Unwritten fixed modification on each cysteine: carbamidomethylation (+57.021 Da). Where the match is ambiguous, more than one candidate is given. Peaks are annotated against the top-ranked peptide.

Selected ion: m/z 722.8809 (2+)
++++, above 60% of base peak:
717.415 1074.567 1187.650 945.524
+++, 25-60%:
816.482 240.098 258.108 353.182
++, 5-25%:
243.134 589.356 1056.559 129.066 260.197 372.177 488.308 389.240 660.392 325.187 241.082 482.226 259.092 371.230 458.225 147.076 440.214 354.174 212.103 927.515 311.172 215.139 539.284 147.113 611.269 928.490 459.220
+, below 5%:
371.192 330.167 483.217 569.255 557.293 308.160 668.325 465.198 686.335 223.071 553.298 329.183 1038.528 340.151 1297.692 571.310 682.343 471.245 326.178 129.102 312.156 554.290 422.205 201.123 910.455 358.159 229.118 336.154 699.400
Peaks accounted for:
129.066 → internal GA
129.102 → y_1-H2O
147.113 → y_1
201.123 → internal TV
215.139 → internal LE-CO
229.118 → internal EV
240.098 → b_2-H2O
241.082 → b_2-NH3
243.134 → internal LE
258.108 → b_2
259.092 → internal EE
260.197 → y_2
312.156 → internal TVE-H2O
329.183 → internal VGAT
330.167 → internal TVE
340.151 → internal EEV-H2O
353.182 → b_3-H2O
358.159 → internal EEV
371.192 → b_3
371.230 → y_3-H2O
372.177 → internal LEE
389.240 → y_3
471.245 → internal LEEV
482.226 → b_4-H2O
488.308 → y_4
589.356 → y_5
611.269 → b_5-H2O
660.392 → y_6
699.400 → y_7-H2O
717.415 → y_7
816.482 → y_8
927.515 → y_9-H2O
928.490 → y_9-NH3
945.524 → y_9
1056.559 → y_10-H2O
1074.567 → y_10
1187.650 → y_11
1297.692 → y_12-H2O
Candidate sequences:
1. EQLEEVGATVELK [99%]
Monoisotopic mass: 1443.7457 Da; Precursor error: +1.1 ppm; Explained intensity: 85%; Backbone bonds with an ion: 11 of 12; From protein: Large ribosomal subunit protein bL12 (rplL, P66061); Species: Staphylococcus aureus; Order taken from the database: E1-Q2

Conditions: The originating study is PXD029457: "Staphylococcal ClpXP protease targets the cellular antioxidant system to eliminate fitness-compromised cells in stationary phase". The sample was sourced from Staphylococcus aureus. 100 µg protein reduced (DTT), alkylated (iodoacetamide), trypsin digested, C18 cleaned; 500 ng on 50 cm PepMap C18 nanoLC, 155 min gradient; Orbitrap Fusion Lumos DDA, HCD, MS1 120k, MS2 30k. Proteins were subjected to digestion with trypsin. Instrument used: Orbitrap Fusion Lumos.